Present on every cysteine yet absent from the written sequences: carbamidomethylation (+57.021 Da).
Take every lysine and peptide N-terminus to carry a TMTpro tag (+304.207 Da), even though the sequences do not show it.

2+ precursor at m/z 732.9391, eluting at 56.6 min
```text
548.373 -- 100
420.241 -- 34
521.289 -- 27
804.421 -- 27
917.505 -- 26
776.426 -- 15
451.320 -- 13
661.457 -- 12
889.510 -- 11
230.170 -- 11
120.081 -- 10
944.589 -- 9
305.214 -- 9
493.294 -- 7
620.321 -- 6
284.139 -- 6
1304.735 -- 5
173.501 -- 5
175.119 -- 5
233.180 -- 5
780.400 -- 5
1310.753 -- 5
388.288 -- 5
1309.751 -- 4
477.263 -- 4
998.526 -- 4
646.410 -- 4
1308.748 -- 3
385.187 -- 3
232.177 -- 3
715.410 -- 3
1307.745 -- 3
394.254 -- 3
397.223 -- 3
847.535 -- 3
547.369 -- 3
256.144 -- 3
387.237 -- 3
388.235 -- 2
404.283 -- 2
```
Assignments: 451.320 = y1; 548.373 = y2; 661.457 = y3; 847.535 = y4; 944.589 = y5; 420.241 = b1; 521.289 = b2; 804.421 = b4; 917.505 = b5; 493.294 = a2; 776.426 = a4; 889.510 = a5; 256.144 = internal PW-CO; 284.139 = internal PW; 385.187 = internal TPW; 397.223 = internal PWL; 305.214 = cleaved tag
Candidate sequences:
  DTPWLPK | 0.99
Modified residues: only the fixed ones
Monoisotopic mass: 1463.8633 Da
Cleavages seen: 6 of 6
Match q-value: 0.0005
Residues the ladder does not order: none

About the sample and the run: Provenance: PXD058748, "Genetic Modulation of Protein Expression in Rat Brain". Sample: Rattus norvegicus. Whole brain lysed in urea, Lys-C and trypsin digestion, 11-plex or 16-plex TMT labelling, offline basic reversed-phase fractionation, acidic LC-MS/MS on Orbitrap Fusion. Experimental condition: material: whole brain. Digestion of the proteins employed trypsin. Fragmentation was carried out by HCD, with Orbitrap Fusion as the instrument.